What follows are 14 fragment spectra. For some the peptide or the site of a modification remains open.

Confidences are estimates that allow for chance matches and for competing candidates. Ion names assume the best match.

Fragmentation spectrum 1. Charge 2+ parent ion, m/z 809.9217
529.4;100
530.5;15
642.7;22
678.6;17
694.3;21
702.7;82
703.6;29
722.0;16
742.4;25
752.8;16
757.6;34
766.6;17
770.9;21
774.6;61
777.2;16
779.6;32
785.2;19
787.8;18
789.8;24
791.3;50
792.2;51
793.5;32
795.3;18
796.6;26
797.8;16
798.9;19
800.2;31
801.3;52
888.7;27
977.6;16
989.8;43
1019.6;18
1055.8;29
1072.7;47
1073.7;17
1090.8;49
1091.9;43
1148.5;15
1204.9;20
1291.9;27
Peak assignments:
y5: 529.4
y5 13C: 530.5
y6: 642.7
y7: 757.6
precursor-H2O 2+: 801.3
y8: 888.7
b9: 977.6
y9: 989.8
b10-H2O: 1072.7
b10-H2O 13C: 1073.7
b10: 1090.8
b10 13C: 1091.9
y11: 1204.9
y12: 1291.9
Putative peptide: TILSSQTMDIPEGVK
Conf.: confident
Formula: C69H119N17O25S
Calculated mass: 1617.8284 Da
Share of listed intensity explained: 41%
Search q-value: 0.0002
Precursor neutral mass: 1617.829 Da
Order not fixed by the main ion series: T1-L3, S5-Q6, P11-K15

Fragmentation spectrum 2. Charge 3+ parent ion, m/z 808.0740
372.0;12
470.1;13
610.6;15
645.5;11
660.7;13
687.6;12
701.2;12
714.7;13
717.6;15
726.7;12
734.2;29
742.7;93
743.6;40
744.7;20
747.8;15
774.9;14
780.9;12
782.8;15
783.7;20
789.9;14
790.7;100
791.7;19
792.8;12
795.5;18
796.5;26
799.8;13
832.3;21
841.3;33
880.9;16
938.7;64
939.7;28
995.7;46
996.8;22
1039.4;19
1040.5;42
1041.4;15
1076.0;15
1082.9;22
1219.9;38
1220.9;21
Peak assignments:
y7 2+: 372.0
y9 2+: 470.1
y6: 645.5
b13 2+: 714.7
b14-H2O 2+: 734.2
y7: 742.7
y7 13C: 743.6
b15-H2O 2+: 782.8
b16-H2O 2+: 832.3
b16 2+: 841.3
y9: 938.7
y9 13C: 939.7
y10: 995.7
y10 13C: 996.8
b20 2+: 1039.4
y11: 1082.9
Putative peptide: KPEASFSDLFAFSGPVPEAVNGR
Conf.: probable
Formula: C110H164N28O34
Calculated mass: 2421.1965 Da
Share of listed intensity explained: 49%
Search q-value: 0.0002
Precursor neutral mass: 2421.200 Da
Order not fixed by the main ion series: K1-F12, P15-V16, E18-V20, N21-R23

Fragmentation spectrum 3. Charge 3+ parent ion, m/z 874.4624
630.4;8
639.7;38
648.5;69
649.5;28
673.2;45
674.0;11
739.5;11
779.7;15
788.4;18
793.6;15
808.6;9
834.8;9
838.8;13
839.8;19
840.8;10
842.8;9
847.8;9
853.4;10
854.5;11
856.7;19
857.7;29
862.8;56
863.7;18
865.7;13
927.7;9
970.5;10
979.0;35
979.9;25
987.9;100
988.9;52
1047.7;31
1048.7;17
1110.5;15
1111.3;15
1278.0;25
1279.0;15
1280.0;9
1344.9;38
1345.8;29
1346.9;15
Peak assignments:
y5-H2O or b13-H2O 2+: 630.4
b13 2+: 639.7
y5: 648.5
y5 13C: 649.5
y13 2+: 673.2
b16 2+: 788.4
b8: 793.6
b21 2+: 987.9
y10: 1047.7
y10 13C: 1048.7
b13: 1278.0
b13 13C: 1279.0
y13: 1344.9
y13 13C: 1345.8
Putative peptide: GVTHSLVVGTINVPTVGDGGIPDFNR
Conf.: possible
Precursor neutral mass: 2620.365 Da

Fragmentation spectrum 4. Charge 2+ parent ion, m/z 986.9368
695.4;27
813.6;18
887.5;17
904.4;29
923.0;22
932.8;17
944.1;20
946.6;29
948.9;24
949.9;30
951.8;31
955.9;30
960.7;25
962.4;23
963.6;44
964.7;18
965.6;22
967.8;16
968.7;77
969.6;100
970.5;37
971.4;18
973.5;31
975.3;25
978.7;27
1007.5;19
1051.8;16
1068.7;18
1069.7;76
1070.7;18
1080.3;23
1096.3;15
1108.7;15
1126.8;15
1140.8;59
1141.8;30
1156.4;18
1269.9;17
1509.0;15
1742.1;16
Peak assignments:
y7: 695.4
b8-NH3: 887.5
b8: 904.4
y10: 968.7
y11-H2O: 1051.8
y11: 1069.7
y11 13C: 1070.7
y12: 1140.8
y12 13C: 1141.8
Putative peptide: [Acetyl]-SAMEEDKATTTASEASSSK
Conf.: possible
Precursor neutral mass: 1971.859 Da

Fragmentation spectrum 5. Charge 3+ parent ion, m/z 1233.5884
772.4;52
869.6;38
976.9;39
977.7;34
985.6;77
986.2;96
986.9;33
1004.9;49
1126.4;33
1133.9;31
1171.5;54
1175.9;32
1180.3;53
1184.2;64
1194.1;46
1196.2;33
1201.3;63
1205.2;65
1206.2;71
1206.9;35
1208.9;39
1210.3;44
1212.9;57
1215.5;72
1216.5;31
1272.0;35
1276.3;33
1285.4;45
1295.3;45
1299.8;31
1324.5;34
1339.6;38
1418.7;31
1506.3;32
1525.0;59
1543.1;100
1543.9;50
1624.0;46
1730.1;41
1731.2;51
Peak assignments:
y19 2+: 985.6
y9: 1004.9
y10: 1133.9
b23 2+: 1184.2
y14: 1543.1
y14 13C: 1543.9
b16: 1730.1
b16 13C: 1731.2
Putative peptide: LGDAVAQENKEEESTQPTAGTPLAQENQEGTTQAR
Conf.: possible
Precursor neutral mass: 3697.743 Da

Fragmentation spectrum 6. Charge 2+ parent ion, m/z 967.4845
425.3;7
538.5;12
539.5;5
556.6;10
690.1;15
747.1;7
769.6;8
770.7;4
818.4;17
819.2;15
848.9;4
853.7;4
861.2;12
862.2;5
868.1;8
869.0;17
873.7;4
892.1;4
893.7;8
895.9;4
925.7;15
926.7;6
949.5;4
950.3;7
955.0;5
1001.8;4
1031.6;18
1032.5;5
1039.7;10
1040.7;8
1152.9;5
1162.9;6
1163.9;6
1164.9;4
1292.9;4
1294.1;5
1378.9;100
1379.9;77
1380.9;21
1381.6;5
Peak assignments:
b4-H2O: 425.3
b5-H2O: 538.5
b5-H2O 13C: 539.5
b5: 556.6
y11 2+: 690.1
y14 2+: 853.7
b8: 895.9
y7: 925.7
y7 13C: 926.7
y8: 1039.7
y8 13C: 1040.7
y9: 1152.9
y11: 1378.9
y11 13C: 1379.9
Putative peptide: VEITIPELNPEM[Oxidation]DVYR
Conf.: probable
Formula: C85H136N20O29S
Calculated mass: 1932.9503 Da
Share of listed intensity explained: 57%
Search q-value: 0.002
Precursor neutral mass: 1932.954 Da
Order not fixed by the main ion series: V1-E2, I3-I5, P6-E7, P10-R16

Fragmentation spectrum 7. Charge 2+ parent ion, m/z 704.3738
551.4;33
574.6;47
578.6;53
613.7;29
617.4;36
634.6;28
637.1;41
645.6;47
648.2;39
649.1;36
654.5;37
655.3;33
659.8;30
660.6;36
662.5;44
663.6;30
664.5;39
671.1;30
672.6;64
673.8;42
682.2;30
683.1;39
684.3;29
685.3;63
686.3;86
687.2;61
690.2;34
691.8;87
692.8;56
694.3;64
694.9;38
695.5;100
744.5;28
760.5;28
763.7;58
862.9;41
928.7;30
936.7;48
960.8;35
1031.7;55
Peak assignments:
y5: 551.4
b6: 645.6
y6: 664.5
precursor-H2O 2+: 695.5
b7: 744.5
y7: 763.7
b9: 928.7
Putative peptide: TTAEEIVLAM[Oxidation]SVK
Conf.: probable
Formula: C60H106N14O22S
Calculated mass: 1406.7327 Da
Share of listed intensity explained: 19%
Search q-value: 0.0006
Precursor neutral mass: 1406.733 Da
Order not fixed by the main ion series: T1-I6, M10-K13

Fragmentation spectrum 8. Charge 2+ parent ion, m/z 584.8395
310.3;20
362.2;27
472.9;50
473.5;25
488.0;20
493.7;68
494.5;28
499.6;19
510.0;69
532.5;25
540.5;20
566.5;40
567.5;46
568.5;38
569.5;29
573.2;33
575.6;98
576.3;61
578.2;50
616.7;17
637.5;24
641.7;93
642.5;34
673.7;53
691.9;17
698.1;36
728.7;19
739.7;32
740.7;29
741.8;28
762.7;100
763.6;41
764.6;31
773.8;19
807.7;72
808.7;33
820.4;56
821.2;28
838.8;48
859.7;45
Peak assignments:
y2: 310.3
b3: 362.2
y8 2+: 472.9
b5: 532.5
precursor-H2O 2+: 575.6
y5: 637.5
y7: 807.7
y7 13C: 808.7
Putative peptide: [Gln->pyro-Glu]-QIHGLTLIYK
Conf.: probable
Formula: C56H89N13O14
Calculated mass: 1167.6652 Da
Share of listed intensity explained: 22%
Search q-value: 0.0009
Precursor neutral mass: 1167.664 Da
Order not fixed by the main ion series: Q1-I2, G4-L5, T6-I8, Y9-K10

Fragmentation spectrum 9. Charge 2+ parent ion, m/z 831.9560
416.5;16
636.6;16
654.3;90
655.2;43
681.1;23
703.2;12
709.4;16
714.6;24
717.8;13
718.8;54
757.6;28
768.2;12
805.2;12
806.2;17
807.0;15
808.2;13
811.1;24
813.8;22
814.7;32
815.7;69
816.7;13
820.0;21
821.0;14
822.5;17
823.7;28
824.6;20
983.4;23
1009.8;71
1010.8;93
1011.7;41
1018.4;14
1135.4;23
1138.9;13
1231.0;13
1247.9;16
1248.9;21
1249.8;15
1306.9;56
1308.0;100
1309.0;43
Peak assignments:
y4: 416.5
b6-H2O: 636.6
b6 or y13 2+: 654.3
y7: 714.6
y8: 813.8
y10: 1009.8
y11: 1138.9
b12: 1247.9
y13: 1306.9
Putative peptide: EVQPAEPVVAQVPTAK
Conf.: probable
Formula: C74H123N19O24
Calculated mass: 1661.8988 Da
Share of listed intensity explained: 27%
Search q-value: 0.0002
Precursor neutral mass: 1661.897 Da
Order not fixed by the main ion series: E1-Q3, P4-A5, P7-V8, A10-V12, P13-K16

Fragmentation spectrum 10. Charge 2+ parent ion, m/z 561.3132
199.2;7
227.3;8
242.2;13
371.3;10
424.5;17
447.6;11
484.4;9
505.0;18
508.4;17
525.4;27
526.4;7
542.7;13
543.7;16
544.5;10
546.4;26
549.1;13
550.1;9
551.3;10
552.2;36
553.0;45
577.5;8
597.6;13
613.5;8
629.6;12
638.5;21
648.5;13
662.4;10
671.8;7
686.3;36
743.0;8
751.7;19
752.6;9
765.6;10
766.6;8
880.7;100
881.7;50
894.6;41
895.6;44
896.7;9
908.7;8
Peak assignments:
b2: 242.2
b3: 371.3
b4: 484.4
y9 2+: 505.0
y5-NH3: 508.4
y5: 525.4
y5 13C: 526.4
precursor-H2O 2+: 552.2
b5: 597.6
y6: 638.5
y7: 751.7
y7 13C: 752.6
y8: 880.7
y8 13C: 881.7
Putative peptide: IQELLGFSSK
Conf.: confident
Formula: C51H84N12O16
Calculated mass: 1120.6128 Da
Share of listed intensity explained: 46%
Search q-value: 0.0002
Precursor neutral mass: 1120.612 Da
Order not fixed by the main ion series: G6-K10

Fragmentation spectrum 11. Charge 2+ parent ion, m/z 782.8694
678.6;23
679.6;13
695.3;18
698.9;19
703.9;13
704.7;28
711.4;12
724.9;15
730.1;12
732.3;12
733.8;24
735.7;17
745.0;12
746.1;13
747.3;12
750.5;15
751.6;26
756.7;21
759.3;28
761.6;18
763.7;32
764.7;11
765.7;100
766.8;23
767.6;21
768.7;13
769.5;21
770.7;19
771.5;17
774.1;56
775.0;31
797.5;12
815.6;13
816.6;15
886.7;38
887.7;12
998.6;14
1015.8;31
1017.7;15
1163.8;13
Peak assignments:
y7: 678.6
b7: 750.5
precursor-H2O 2+: 774.1
y8: 815.6
y9: 886.7
y10: 1015.8
Putative peptide: SAYDLEAHSAASNTK
Conf.: probable
Formula: C65H101N19O26
Calculated mass: 1563.7165 Da
Share of listed intensity explained: 21%
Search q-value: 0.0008
Precursor neutral mass: 1563.724 Da
Order not fixed by the main ion series: S1-L5, S9-K15

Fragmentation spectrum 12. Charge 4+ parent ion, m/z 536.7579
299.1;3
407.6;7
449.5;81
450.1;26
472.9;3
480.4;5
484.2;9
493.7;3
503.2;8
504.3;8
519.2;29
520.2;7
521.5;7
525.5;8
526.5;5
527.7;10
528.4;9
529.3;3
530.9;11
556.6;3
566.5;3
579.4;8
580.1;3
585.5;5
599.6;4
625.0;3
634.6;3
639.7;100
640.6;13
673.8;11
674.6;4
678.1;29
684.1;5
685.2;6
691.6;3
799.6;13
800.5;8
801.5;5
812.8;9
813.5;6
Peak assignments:
y11 3+: 449.5
y9 2+: 556.6
y10 2+: 625.0
y5: 634.6
y15 3+: 639.7
y11 2+: 673.8
y16 3+: 678.1
b6: 799.6
b6 13C: 800.5
y13 2+ or b13 2+: 812.8
Putative peptide: LDYEYDPHNPEHIQFVK
Conf.: confident
Formula: C99H138N24O30
Calculated mass: 2143.0011 Da
Share of listed intensity explained: 53%
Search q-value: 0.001
Precursor neutral mass: 2143.002 Da
Order not fixed by the main ion series: Y3-D6, N9-H12, I13-K17

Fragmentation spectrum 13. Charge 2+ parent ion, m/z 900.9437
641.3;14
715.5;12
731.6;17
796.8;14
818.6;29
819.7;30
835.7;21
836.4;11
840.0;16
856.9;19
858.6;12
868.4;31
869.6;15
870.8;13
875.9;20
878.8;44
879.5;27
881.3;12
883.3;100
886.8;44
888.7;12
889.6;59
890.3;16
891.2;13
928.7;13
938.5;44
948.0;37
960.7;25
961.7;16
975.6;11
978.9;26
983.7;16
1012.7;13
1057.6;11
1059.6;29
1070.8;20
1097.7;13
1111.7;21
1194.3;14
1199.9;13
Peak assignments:
y5: 731.6
y6: 818.6
y7: 889.6
y8: 960.7
y8 13C: 961.7
b10: 983.7
y9: 1059.6
b11: 1070.8
Putative peptide: DGVDELIVAASFFFDR
Conf.: probable
Formula: C83H121N19O26
Calculated mass: 1799.8730 Da
Share of listed intensity explained: 23%
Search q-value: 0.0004
Precursor neutral mass: 1799.873 Da
Order not fixed by the main ion series: D1-I7, F12-R16

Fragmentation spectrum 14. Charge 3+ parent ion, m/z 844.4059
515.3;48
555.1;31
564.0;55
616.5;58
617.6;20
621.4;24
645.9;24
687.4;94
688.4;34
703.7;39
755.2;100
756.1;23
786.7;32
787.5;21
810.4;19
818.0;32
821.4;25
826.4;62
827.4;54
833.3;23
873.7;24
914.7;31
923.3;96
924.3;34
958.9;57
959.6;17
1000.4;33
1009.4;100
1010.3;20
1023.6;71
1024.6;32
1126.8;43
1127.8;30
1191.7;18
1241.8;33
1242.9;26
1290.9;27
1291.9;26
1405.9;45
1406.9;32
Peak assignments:
y4: 515.3
y10 2+: 564.0
y5: 616.5
y5 13C: 617.6
y11 2+: 621.4
b12 2+: 645.9
y6: 687.4
y6 13C: 688.4
b13 2+: 703.7
y14 2+: 755.2
y7: 786.7
y7 13C: 787.5
b16 2+: 873.7
y8: 914.7
b17 2+: 923.3
b18 2+: 958.9
b19 2+: 1009.4
b9: 1023.6
b9 13C: 1024.6
y10: 1126.8
y10 13C: 1127.8
b11: 1191.7
y11: 1241.8
y11 13C: 1242.9
b12: 1290.9
b12 13C: 1291.9
b13: 1405.9
b13 13C: 1406.9
Putative peptide: LQEVHEESAPAVDPDQVATPNER
Conf.: probable
Formula: C106H167N31O41
Calculated mass: 2530.1936 Da
Share of listed intensity explained: 77%
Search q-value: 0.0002
Precursor neutral mass: 2530.196 Da
Order not fixed by the main ion series: L1-A9, P10-A11, P14-D15, P20-R23

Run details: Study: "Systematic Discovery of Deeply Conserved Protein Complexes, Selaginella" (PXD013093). The sample derives from Selaginella moellendorffii. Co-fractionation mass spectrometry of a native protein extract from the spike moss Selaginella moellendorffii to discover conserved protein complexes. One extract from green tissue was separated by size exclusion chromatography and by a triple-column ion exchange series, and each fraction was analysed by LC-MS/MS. enzyme=trypsin. Recorded on Orbitrap Fusion Lumos. MS2 resolution: low (0.5 m/z tolerance).